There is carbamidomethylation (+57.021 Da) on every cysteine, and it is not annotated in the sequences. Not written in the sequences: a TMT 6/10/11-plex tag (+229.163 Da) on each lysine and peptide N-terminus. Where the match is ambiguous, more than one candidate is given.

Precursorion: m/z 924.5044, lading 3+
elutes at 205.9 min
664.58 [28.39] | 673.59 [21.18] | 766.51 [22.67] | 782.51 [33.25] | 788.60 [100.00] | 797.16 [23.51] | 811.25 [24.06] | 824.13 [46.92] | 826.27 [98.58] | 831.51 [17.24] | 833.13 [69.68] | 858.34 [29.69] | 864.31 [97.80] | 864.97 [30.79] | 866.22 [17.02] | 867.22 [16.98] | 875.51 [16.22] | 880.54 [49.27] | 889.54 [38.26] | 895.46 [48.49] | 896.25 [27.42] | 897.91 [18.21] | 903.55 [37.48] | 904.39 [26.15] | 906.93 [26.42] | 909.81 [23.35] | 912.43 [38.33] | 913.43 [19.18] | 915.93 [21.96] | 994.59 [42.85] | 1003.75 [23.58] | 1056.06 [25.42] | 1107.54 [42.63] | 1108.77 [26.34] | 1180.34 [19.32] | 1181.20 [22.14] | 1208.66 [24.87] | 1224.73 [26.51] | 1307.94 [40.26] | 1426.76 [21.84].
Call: FAVLQTYGDTTHTLVEKINY
Chance of being right: 99%
Calculated mass: 2770.4947 Da | Share of listed intensity explained: 58% | From protein: 4-hydroxyphenylpyruvate dioxygenase (Hpd, P32755) | Species: Rattus norvegicus | Peptide ends: one end was not made by the enzyme
Fragment annotation:
664.58 [28.39] unknown | 673.59 [21.18] y9²⁺ | 766.51 [22.67] y4 | 782.51 [33.25] b12²⁺ | 788.60 [100.00] b5 or b17³⁺ | 797.16 [23.51] unknown | 811.25 [24.06] unknown | 824.13 [46.92] b13-H2O²⁺ | 826.27 [98.58] b18³⁺ | 831.51 [17.24] unknown | 833.13 [69.68] b13²⁺ | 858.34 [29.69] unknown | 864.31 [97.80] b19³⁺ | 864.97 [30.79] unknown | 866.22 [17.02] unknown | 867.22 [16.98] unknown | 875.51 [16.22] unknown | 880.54 [49.27] b14-H2O²⁺ | 889.54 [38.26] b6 or b14²⁺ | 895.46 [48.49] y5 | 896.25 [27.42] unknown | 897.91 [18.21] unknown | 903.55 [37.48] unknown | 904.39 [26.15] unknown | 906.93 [26.42] unknown | 909.81 [23.35] unknown | 912.43 [38.33] unknown | 913.43 [19.18] unknown | 915.93 [21.96] unknown | 994.59 [42.85] y6 | 1003.75 [23.58] b16²⁺ | 1056.06 [25.42] unknown | 1107.54 [42.63] y7 | 1108.77 [26.34] unknown | 1180.34 [19.32] unknown | 1181.20 [22.14] unknown | 1208.66 [24.87] y8 | 1224.73 [26.51] b9 | 1307.94 [40.26] unknown | 1426.76 [21.84] b11.

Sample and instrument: Material from Rattus norvegicus was analysed. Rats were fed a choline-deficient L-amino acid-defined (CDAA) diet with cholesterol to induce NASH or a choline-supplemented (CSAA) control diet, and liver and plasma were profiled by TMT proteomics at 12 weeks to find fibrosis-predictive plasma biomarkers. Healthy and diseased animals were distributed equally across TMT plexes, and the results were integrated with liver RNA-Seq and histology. Proteins were cut into peptides with trypsin. Acquired on Orbitrap Fusion Lumos with CID. Fragment tolerance: 0.5 m/z.